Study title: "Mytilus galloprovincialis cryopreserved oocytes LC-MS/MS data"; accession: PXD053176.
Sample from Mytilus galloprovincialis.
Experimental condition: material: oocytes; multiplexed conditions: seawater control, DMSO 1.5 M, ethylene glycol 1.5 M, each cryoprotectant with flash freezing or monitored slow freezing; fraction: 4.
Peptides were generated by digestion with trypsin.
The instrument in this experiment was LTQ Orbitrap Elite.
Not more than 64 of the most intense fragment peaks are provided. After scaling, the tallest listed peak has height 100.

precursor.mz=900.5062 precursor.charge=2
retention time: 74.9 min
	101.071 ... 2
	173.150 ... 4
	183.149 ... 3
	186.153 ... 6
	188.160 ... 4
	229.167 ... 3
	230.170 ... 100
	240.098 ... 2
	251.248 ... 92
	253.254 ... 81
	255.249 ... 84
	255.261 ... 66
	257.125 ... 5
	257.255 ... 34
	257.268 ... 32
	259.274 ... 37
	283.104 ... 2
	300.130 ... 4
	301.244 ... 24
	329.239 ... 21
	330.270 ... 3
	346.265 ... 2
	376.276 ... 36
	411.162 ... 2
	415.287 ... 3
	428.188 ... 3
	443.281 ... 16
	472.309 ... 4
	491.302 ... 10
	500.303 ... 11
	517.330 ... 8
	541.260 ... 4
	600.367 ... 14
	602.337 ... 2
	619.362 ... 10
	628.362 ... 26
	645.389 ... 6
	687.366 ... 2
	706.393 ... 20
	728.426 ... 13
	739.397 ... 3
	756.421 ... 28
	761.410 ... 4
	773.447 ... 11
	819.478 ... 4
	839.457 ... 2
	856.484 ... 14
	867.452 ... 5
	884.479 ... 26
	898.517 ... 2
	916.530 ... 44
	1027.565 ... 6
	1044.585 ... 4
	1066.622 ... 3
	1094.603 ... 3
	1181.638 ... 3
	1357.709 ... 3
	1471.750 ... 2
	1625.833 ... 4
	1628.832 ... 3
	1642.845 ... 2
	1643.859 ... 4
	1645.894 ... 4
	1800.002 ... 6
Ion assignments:
376.276 → y1
491.302 → y2
619.362 → y3
706.393 → y4
819.478 → y5
916.530 → y6
1044.585 → y7
329.239 → b1
443.281 → b2
500.303 → b3
628.362 → b4
756.421 → b5
884.479 → b6
1181.638 → b9
602.337 → y3-NH3
898.517 → y6-H2O
1027.565 → y7-NH3
739.397 → b5-NH3
867.452 → b6-NH3
301.244 → a1
415.287 → a2
472.309 → a3
600.367 → a4
728.426 → a5
856.484 → a6
1800.002 → precursor
300.130 → int NGQ
428.188 → int NGQQ
541.260 → int PLSQD
101.071 → immonium Q
230.170 → cleaved tag
Proposed sequence: [TMT6plex]-VNGQQQPLSQDK[TMT6plex]
Reliability: 99%
Mods: a TMT 6/10/11-plex tag on the N-terminus and a TMT 6/10/11-plex tag on K12
Chemical formula: C71[13C]8H132N20[15N]2O25
Theoretical neutral mass: 1798.9943 Da
Bond coverage: 11 of 11
Source protein: Vitellogenin (MGAL_10B083961, A0A8B6F3S5)
Protein positions: 2331-2342
Organism: Mytilus galloprovincialis